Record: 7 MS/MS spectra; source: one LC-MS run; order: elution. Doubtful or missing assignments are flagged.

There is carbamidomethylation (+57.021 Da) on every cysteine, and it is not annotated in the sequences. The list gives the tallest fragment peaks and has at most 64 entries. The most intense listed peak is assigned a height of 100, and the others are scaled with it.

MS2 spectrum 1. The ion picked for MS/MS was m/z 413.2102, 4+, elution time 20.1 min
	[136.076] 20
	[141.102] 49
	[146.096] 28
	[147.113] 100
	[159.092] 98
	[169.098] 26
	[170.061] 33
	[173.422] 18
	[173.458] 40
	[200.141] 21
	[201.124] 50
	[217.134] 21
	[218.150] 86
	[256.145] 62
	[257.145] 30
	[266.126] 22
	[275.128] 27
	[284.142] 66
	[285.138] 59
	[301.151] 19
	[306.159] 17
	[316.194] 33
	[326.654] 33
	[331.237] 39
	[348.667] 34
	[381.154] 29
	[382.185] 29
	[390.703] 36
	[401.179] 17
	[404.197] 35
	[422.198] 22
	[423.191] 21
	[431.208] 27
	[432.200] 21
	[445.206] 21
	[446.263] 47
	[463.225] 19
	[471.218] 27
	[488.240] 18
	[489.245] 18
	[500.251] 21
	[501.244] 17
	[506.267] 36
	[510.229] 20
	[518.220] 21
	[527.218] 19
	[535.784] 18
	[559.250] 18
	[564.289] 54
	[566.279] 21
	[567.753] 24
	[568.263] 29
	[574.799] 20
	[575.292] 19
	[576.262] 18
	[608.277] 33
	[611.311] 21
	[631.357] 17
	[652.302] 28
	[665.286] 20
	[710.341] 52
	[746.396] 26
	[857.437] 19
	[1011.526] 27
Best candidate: APWFHHQN[+0.9840]GKDIAK
Confidence in the match: high
Precursor error: +0.4 ppm; Precursor neutral mass: 1648.812 Da; Order taken from the database: A1-P2, W3-F4, H6-N8, G9-K10
Annotated peaks: a2 = 141.102, y1 = 147.113, W immonium = 159.092, b2 = 169.098, y2-18 = 200.141, y2-17 = 201.124, y2 = 218.150, int N[+0.9840]GK = 301.151, y6^2+ = 316.194, y3 = 331.237, int HQN[+0.9840] = 381.154, int FHH = 422.198, int PWF = 431.208, y4 = 446.263, int WFH = 471.218, y9^2+ = 506.267, b8^2+ = 510.229, y10-17^2+ = 566.279, y10^2+ = 574.799, int WFHH = 608.277, y8-17 = 857.437, y9 = 1011.526

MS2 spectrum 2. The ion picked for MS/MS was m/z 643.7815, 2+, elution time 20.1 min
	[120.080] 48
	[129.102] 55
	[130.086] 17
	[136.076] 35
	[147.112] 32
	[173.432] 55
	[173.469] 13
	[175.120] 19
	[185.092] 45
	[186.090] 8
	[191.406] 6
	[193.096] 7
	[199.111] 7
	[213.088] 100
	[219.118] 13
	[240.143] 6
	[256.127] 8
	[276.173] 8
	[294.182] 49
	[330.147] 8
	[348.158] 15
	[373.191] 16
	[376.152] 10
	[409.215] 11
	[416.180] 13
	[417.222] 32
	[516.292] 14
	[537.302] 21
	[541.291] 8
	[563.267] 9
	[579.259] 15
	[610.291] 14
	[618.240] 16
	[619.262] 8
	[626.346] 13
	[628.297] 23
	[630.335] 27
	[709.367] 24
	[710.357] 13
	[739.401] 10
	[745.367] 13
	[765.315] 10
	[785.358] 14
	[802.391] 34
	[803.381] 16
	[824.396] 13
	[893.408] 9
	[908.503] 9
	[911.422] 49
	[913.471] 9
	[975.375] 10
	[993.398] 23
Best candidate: [+26.0157]-EGYSDGDKDFK
Confidence in the match: medium
Precursor neutral mass: 1285.548 Da
Annotated peaks: F immonium = 120.080, y1-18 = 129.102, y1-17 = 130.086, Y immonium = 136.076, y1 = 147.112, a2 = 185.092, b2 = 213.088, y2-18 = 276.173, y2 = 294.182, a3 = 348.158, b3 = 376.152, y3 = 409.215, int DGDK = 416.180, y4 = 537.302, y8-18 = 893.408, y8 = 911.422, b9-18 = 975.375, b9 = 993.398

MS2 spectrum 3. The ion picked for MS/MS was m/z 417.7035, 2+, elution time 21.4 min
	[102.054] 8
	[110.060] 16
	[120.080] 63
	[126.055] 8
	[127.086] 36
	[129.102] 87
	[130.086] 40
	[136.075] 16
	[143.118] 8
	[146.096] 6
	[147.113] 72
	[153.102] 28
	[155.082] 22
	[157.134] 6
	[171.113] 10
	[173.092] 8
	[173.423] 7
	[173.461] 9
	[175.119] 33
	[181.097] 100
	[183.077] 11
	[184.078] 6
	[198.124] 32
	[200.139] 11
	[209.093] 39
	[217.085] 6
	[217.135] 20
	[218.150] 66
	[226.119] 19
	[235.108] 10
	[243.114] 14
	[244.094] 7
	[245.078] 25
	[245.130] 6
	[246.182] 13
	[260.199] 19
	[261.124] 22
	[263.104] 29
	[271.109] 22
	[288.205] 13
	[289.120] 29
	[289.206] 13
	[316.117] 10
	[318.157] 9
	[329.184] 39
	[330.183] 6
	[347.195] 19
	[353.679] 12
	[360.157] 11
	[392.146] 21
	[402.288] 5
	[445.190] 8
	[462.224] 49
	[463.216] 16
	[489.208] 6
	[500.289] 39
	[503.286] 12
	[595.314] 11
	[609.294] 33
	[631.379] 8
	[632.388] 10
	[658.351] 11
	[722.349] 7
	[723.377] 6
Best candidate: [+26.0157]-QAFDEAK
Confidence in the match: fairly high
Precursor error: +0.6 ppm; Precursor neutral mass: 833.392 Da; Order taken from the database: none
Annotated peaks: E immonium = 102.054, F immonium = 120.080, a1 = 127.086, y1-18 = 129.102, y1-17 = 130.086, y1 = 147.113, b1 = 155.082, a2 = 198.124, y2-18 = 200.139, b2-17 = 209.093, y2 = 218.150, b2 = 226.119, y3-18 = 329.184, y3 = 347.195, int FDE = 392.146, y4-17 = 445.190, y4 = 462.224, y5 = 609.294

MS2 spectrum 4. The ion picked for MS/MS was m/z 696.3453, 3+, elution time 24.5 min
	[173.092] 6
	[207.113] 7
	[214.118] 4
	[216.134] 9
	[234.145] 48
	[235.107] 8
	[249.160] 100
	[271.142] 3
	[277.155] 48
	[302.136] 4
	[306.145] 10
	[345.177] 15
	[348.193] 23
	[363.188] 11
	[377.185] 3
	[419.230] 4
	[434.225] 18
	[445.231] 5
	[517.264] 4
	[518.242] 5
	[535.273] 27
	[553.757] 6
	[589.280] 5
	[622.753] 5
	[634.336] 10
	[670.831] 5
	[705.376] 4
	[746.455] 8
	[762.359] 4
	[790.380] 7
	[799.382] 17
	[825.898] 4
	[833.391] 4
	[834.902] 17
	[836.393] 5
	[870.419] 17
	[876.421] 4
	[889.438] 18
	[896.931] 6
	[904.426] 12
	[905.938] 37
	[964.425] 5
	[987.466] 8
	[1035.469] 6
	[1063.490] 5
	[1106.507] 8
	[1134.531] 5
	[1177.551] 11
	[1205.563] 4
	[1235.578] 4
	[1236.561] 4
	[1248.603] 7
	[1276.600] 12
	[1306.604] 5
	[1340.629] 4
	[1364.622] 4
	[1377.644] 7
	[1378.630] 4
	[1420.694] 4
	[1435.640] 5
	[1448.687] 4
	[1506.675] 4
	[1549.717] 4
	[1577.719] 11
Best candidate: LYAAAGAEYRNW[+15.9949]AVTAESK
Confidence in the match: medium
Precursor neutral mass: 2086.014 Da
Annotated peaks: y3-18^2+ = 173.092, int YA-28 = 207.113, int AAA = 214.118, y2-18 = 216.134, y2 = 234.145, int YA = 235.107, a2 = 249.160, int AAAG = 271.142, b2 = 277.155, int TAE = 302.136, int YAA = 306.145, y3-18 = 345.177, b3 = 348.193, y3 = 363.188, b4 = 419.230, y4 = 434.225, y5-18 = 517.264, y5-17 = 518.242, y5 = 535.273, y6 = 634.336, y11^2+ = 670.831, y7 = 705.376, y13-17^2+ = 762.359, y14-18^2+ = 790.380, y14^2+ = 799.382, y15-18^2+ = 825.898, y15^2+ = 834.902, y16^2+ = 870.419, y8-18 = 889.438, y17-18^2+ = 896.931, y17^2+ = 905.938, y18^2+ = 987.466, b12-18 = 1364.622

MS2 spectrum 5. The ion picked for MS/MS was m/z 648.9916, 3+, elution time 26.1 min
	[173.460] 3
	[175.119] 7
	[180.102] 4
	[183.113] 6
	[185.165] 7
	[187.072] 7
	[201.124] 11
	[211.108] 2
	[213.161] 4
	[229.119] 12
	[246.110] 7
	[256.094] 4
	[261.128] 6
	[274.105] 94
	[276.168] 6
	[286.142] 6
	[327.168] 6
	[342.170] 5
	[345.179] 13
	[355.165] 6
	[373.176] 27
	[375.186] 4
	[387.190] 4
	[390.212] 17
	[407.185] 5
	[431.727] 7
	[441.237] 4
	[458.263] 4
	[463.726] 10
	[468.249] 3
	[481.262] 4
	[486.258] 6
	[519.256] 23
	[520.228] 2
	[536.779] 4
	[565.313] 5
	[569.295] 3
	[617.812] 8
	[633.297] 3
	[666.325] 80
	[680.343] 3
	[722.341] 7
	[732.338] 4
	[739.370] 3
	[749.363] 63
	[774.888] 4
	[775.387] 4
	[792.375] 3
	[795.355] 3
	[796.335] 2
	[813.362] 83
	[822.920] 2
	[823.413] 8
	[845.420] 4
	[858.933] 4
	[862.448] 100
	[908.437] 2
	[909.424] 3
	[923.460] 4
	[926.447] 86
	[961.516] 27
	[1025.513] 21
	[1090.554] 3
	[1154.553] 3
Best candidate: EVAPAWRPN[+0.9840]GSVDVQYR
Confidence in the match: low
Precursor neutral mass: 1943.953 Da
Annotated peaks: y1 = 175.119, a2 = 201.124, b2-18 = 211.108, b2 = 229.119, y6^2+ = 390.212, b5 = 468.249, y4 = 565.313, y5 = 680.343, y12^2+ = 739.370, y13^2+ = 774.888, y13^2+ 13C = 775.387, y14^2+ = 823.413, y15^2+ = 858.933, y8 = 923.460

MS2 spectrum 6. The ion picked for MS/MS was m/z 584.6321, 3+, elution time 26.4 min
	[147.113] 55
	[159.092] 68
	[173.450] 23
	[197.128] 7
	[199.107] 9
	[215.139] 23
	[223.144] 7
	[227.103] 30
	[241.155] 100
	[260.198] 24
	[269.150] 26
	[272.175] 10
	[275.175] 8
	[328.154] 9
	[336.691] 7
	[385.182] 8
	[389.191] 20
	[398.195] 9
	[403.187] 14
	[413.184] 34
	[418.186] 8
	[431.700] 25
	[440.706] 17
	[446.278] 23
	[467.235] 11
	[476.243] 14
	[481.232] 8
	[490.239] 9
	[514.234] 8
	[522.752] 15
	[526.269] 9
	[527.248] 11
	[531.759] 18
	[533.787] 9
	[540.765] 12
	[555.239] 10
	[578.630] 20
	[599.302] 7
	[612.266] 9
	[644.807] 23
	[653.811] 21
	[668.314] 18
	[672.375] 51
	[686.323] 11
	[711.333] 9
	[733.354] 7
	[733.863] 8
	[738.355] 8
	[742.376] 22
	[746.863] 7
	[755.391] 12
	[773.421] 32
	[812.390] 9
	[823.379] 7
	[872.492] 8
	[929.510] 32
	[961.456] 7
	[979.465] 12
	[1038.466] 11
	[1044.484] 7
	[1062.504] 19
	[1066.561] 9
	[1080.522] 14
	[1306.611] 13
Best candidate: [+26.0157]-ELCKEHGVTPEWIK
Confidence in the match: fairly high
Precursor error: +1.8 ppm; Precursor neutral mass: 1750.874 Da; Order taken from the database: E1-L2, C3-E5, P10-E11
Annotated peaks: y1 = 147.113, W immonium = 159.092, int TP = 199.107, int PE = 227.103, a2 = 241.155, y2 = 260.198, b2 = 269.150, int TPE = 328.154, y5^2+ = 336.691, b6-18^2+ = 403.187, int PEW = 413.184, b7-18^2+ = 431.700, b7^2+ = 440.706, y3 = 446.278, b8-18^2+ = 481.232, b8^2+ = 490.239, int TPEW = 514.234, int PEWI = 526.269, b9-18^2+ = 531.759, y9^2+ = 533.787, b9^2+ = 540.765, int CKEH = 555.239, precursor-18^3+ = 578.630, b11-18^2+ = 644.807, b11^2+ = 653.811, b5-18 = 668.314, y5 = 672.375, b5 = 686.323, y12-17^2+ = 733.863, y12^2+ = 742.376, y6 = 773.421, b6 = 823.379, y7 = 872.492, y8 = 929.510, b8-18 = 961.456, b8 = 979.465, b9-18 = 1062.504, y9 = 1066.561, b9 = 1080.522, b11 = 1306.611

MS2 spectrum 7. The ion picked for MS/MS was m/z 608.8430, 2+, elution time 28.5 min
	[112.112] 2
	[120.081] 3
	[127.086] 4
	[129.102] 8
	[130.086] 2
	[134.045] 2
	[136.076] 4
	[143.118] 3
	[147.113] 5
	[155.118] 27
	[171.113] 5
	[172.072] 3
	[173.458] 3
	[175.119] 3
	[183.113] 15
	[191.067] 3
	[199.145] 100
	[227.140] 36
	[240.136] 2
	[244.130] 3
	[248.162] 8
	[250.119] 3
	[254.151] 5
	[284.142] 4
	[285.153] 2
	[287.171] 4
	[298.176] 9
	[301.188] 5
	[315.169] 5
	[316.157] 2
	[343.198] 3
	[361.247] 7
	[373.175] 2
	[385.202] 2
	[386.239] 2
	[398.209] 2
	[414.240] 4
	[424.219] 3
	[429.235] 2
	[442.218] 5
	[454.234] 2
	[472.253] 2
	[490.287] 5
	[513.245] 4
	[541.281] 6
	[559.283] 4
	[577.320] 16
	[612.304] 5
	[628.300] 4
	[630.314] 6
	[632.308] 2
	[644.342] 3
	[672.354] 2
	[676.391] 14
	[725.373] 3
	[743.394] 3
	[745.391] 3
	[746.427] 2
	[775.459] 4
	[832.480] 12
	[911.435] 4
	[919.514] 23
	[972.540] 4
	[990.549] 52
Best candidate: [+26.0157]-TVASGVVSEITK
Confidence in the match: medium
Precursor neutral mass: 1215.671 Da
Annotated peaks: y1-18 = 129.102, y1-17 = 130.086, int VA-28 = 143.118, y1 = 147.113, int VA = 171.113, a2 = 199.145, b2 = 227.140, int SGV = 244.130, y2 = 248.162, b3 = 298.176, int VASG = 315.169, int SGVV = 343.198, y3 = 361.247, b5-18 = 424.219, int VSEI = 429.235, y4 = 490.287, y5 = 577.320, y6 = 676.391, y7 = 775.459, y8 = 832.480, y9 = 919.514, y10-18 = 972.540, y10 = 990.549

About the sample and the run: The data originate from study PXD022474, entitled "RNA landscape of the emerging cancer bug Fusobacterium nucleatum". The material is from Fusobacterium nucleatum subsp. nucleatum ATCC 23726. Sample details: strain: ATCC 23726. Proteolysis: trypsin. The mass spectrometer used was Orbitrap Fusion, with HCD as the fragmentation method.